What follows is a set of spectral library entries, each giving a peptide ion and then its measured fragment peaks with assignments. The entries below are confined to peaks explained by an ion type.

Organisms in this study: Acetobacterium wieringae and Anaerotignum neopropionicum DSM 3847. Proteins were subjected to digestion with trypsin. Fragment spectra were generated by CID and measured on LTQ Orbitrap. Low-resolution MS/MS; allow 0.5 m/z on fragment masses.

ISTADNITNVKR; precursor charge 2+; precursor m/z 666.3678
- 480.42 0.137 = y8^2+
- 488.24 0.120 = b5
- 566.49 1.000 = y10^2+
- 609.83 0.504 = y11^2+
- 617.42 0.806 = y5
- 657.14 0.868 = precursor-H2O^2+
- 730.41 0.205 = y6
- 844.57 0.691 = y7
- 959.51 0.460 = y8
- 1029.62 0.124 = b10
- 1030.51 0.191 = y9
- 1131.63 0.162 = y10
Conf.: 0.99

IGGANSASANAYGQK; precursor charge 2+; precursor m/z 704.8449
- 299.16 0.050 = b4
- 332.32 0.159 = y3
- 385.19 0.045 = a5
- 396.01 0.130 = b5-NH3
- 413.07 0.074 = b5
- 483.15 0.063 = b6-NH3
- 495.33 0.114 = y4
- 553.35 0.179 = b7-H2O
- 554.26 0.200 = b7-NH3
- 566.38 0.099 = y5
- 567.42 0.039 = y5 isotope
- 591.44 0.039 = y12^2+
- 611.07 0.181 = y13-H2O^2+
- 619.80 0.144 = y13^2+
- 639.40 0.141 = y14-H2O^2+
- 648.30 0.060 = y14^2+
- 680.19 0.238 = y6
- 681.24 0.072 = y6 isotope
- 695.76 0.554 = precursor-H2O^2+
- 734.38 0.041 = y7-NH3
- 751.38 0.289 = y7
- 820.44 0.037 = y8-H2O
- 821.37 0.044 = y8-NH3
- 838.47 1.000 = y8
- 839.48 0.192 = y8 isotope
- 896.35 0.048 = b11-H2O
- 909.42 0.539 = y9
- 910.40 0.091 = y9 isotope
- 914.30 0.036 = b11
- 996.46 0.484 = y10
- 997.58 0.068 = y10 isotope
- 1059.55 0.085 = b12-H2O
- 1060.61 0.110 = b12-NH3
- 1077.50 0.037 = b12
- 1110.34 0.285 = y11
- 1111.44 0.069 = y11 isotope
- 1244.50 0.042 = b14-H2O
Conf.: 0.99